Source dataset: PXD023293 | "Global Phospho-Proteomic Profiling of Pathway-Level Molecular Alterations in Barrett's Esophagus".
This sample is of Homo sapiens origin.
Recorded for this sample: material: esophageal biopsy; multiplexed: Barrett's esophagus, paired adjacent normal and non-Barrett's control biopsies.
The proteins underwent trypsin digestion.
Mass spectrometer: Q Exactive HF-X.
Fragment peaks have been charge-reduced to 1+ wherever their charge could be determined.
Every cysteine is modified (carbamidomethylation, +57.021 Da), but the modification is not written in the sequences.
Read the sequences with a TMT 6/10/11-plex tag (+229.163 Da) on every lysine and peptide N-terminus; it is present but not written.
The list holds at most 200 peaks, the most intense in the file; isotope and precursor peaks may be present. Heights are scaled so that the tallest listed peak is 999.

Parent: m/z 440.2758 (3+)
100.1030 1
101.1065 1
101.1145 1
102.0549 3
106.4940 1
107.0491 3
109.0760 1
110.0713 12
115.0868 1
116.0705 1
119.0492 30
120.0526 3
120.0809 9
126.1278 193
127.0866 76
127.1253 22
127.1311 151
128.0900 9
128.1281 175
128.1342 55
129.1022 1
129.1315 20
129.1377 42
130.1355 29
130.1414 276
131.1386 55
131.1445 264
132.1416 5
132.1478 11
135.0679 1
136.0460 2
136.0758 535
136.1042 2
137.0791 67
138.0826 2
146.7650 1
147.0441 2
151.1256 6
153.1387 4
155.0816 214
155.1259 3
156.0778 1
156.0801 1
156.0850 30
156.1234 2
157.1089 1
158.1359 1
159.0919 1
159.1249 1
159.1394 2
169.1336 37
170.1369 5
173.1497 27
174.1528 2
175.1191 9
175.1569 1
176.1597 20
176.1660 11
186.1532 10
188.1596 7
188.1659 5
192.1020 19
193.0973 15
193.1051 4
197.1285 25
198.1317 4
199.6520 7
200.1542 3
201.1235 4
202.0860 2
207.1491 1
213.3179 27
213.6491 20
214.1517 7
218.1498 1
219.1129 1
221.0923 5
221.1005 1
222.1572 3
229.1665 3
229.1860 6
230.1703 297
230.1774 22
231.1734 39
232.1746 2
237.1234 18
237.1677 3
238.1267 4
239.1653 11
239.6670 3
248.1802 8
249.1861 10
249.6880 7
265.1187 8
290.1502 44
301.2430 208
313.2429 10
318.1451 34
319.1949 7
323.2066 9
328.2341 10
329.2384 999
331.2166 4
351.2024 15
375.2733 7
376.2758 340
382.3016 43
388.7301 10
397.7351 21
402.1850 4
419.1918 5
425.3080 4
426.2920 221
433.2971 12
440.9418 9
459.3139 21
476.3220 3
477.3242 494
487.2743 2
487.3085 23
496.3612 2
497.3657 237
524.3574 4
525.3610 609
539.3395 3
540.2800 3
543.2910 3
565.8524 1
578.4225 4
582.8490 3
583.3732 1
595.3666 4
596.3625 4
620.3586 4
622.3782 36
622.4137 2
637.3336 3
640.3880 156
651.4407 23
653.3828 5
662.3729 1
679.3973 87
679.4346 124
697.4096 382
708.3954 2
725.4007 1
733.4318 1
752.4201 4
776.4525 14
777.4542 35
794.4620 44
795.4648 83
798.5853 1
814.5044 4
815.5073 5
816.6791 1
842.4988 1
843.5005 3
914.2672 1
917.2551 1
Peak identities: 376.2758 = y1 +K, 477.3242 = y2 +T, 239.1653 = y2^2, 640.3880 = y3 +Y, 697.4096 = y4 +G, 794.4620 = y5 +P, 397.7351 = y5^2, 329.2384 = b1 +V, 426.2920 = b2 +P, 525.3610 = b3 +V, 622.4137 = b4 +P, 679.4346 = b5 +G, 842.4988 = b6 +Y, 459.3139 = y2-H2O, 622.3782 = y3-H2O, 679.3973 = y4-H2O, 776.4525 = y5-H2O, 388.7301 = y5-H2O^2, 301.2430 = a1, 497.3657 = a3, 651.4407 = a5, 814.5044 = a6, 127.0866 = int. PG-CO, 155.0816 = int. PG, 169.1336 = int. PV-CO, 193.0973 = int. GY-CO, 197.1285 = int. PV, 221.0923 = int. GY, 237.1234 = int. YT-CO, 265.1187 = int. YT, 318.1451 = int. PGY, 351.2024 = int. PVPG, 419.1918 = int. PGYT, 136.0758 = immonium Y, 230.1703 = whole tag, 126.1278 = tag reporter, 127.1253 = tag reporter, 127.1311 = tag reporter, 128.1281 = tag reporter, 128.1342 = tag reporter, 129.1315 = tag reporter, 129.1377 = tag reporter, 130.1355 = tag reporter, 130.1414 = tag reporter, 131.1386 = tag reporter, 131.1445 = tag reporter, 128.0900 = int. PG-CO iso1, 132.1416 = tag reporter iso1, 132.1478 = tag reporter iso1, 137.0791 = immonium Y iso1, 138.0826 = immonium Y iso2, 170.1369 = int. PV-CO iso1, 198.1317 = int. PV iso1, 231.1734 = whole tag iso1, 232.1746 = whole tag iso2, 238.1267 = int. YT-CO iso1, 239.6670 = y2^2 iso1
Peptide matches: {"VPVPGYTK": 0.99}
Formula: C57[13C]8H105N11[15N]2O15
Theoretical neutral mass: 1317.8062 Da
Precursor error: -0.5 ppm
Organism: Homo sapiens
Neutral mass: 1317.806 Da
Residues whose order the peaks leave open: none